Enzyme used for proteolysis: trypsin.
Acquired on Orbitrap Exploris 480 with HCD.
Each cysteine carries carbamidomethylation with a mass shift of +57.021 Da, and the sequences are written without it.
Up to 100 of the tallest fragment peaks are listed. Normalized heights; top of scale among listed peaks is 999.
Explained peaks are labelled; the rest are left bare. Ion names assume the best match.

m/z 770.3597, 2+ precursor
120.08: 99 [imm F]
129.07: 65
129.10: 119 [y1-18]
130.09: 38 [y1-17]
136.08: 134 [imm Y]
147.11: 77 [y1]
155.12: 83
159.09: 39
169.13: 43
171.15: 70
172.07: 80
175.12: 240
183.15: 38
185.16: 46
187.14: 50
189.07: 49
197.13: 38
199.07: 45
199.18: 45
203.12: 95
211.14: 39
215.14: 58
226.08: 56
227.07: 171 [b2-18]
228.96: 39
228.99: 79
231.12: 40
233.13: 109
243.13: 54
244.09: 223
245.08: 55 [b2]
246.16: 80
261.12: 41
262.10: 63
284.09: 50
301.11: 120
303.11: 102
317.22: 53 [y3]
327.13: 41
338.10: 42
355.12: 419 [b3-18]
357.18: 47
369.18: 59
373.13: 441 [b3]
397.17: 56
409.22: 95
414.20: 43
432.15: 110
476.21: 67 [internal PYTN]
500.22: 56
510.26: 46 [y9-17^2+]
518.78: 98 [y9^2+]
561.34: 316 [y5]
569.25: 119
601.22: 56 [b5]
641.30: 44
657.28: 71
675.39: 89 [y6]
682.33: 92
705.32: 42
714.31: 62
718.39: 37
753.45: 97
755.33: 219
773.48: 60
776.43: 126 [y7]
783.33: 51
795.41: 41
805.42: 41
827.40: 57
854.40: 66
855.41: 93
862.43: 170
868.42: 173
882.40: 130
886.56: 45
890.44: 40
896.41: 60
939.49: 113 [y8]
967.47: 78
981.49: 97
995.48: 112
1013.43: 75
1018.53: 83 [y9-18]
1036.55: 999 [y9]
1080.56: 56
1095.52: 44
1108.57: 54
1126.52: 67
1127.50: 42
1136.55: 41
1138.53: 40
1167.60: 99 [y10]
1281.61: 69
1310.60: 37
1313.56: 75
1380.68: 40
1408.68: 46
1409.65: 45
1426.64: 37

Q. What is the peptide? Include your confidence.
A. EDQMPYTNPFGLK
Posterior probability: 0.99

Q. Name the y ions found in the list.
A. y1, y3, y5, y6, y7, y8, y9 and y10.